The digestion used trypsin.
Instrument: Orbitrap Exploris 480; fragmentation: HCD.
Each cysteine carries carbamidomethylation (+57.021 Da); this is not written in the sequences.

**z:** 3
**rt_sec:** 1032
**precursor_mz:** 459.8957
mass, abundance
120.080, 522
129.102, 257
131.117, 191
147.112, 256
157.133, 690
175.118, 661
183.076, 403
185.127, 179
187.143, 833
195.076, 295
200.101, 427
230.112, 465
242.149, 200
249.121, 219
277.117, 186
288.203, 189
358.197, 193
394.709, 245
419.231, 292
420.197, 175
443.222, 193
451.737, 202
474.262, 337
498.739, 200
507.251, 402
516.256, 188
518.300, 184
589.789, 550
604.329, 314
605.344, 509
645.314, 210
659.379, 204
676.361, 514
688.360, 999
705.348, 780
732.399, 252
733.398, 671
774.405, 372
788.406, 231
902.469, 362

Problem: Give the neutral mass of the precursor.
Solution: 1376.665 Da, where the mass equals 3 times (m/z − 1.00728).

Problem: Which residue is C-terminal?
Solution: R (arginine).

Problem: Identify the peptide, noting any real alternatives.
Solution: AQFEQDENKLR
Match probability: 99%

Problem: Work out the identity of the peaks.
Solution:
  175.118 y1
  288.203 y2
  659.379 y5
  774.405 y6
  902.469 y7
  451.737 y7 2+
  516.256 y8 2+
  589.789 y9 2+
  200.101 b2
  443.222 y7-NH3 2+
  507.251 y8-H2O 2+
  183.076 b2-NH3
  120.080 imm. F